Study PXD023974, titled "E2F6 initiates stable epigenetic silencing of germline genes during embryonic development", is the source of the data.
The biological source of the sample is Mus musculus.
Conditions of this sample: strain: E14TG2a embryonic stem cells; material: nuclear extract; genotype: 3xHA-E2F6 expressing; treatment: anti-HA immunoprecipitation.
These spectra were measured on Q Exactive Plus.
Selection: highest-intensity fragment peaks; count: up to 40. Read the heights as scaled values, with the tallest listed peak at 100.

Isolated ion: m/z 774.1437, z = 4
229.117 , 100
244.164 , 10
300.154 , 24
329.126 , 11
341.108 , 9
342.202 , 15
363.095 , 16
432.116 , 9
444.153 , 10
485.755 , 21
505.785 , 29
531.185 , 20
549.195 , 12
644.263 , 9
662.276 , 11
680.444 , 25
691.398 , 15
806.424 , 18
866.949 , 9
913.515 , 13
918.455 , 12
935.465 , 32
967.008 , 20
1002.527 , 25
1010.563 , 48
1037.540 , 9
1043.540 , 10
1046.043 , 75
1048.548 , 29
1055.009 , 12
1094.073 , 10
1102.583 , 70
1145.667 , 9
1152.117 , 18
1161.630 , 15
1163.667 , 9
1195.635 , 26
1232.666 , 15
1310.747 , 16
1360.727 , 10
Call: DLLSDC(+57.02)SVISASLEDKQALLEDTSEKVK, near certain, 99%
Elemental formula: C130H221N33O51S | Intensity explained: 60% | From protein: Kinesin-like protein KIF20A (Kif20a, P97329) | Position in protein: 38-65 | Species: Mus musculus | Precursor neutral mass: 3092.546 Da | Order taken from the database: D1-L2, S4-C6, S12-L13, E14-K16, T23-K28
Interpreted peaks: y6 (691.398), y7 +D (806.424), y8 +E (935.465), y9 +L (1048.548), y10 +L (1161.630), y11 +A (1232.666), y12 +Q (1360.727), y15^2 +EDK (866.949), y17^2 +SL (967.008), y18^2 +A (1002.527), y19^2 +S (1046.043), y20^2 +I (1102.583), y21^2 +V (1152.117), y22^2 +S (1195.635), b2 +DL (229.117), b3 +L (342.202), y20-NH3^2 (1094.073), SDC(+57.02) internal (363.095)